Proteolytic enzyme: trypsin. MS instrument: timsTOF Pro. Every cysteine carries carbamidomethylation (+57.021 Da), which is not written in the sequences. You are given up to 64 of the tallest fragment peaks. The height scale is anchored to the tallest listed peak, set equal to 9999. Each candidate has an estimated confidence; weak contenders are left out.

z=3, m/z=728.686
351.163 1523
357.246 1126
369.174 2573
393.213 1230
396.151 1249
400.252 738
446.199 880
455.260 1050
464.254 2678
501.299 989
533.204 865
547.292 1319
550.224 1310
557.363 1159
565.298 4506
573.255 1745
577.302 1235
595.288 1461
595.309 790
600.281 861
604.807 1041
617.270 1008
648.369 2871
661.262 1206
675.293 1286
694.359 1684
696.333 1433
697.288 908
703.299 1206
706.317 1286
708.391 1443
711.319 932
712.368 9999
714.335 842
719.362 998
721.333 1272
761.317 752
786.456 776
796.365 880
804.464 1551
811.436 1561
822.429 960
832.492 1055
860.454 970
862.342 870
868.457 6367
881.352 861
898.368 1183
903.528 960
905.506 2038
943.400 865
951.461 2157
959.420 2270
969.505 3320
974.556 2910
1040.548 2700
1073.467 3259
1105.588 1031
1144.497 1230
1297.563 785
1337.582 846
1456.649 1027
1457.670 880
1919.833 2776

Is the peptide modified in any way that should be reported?
Yes, the peptide carries oxidation on M19.

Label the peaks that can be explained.
y3 at 393.213, y4-CH4SO at 400.252, y4 at 464.254, y5-CH4SO at 501.299, y5-H2O at 547.292, y5 at 565.298, b5 at 595.288, y12-NH3(2+) at 604.807, y6-CH4SO at 648.369, y6-H2O at 694.359, y6 at 712.368, b7-H2O at 721.333, b8 at 796.365, y8-CH4SO at 804.464, y7 at 811.436, y8 at 868.457, y9-CH4SO at 905.506, b9 at 959.420, y9 at 969.505, y10 at 1040.548, b10 at 1073.467, b11 at 1144.497

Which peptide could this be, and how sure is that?
VFSNFGSGYNAATGVFTAM(ox)VK
Reliability: high

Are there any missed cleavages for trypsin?
No, none.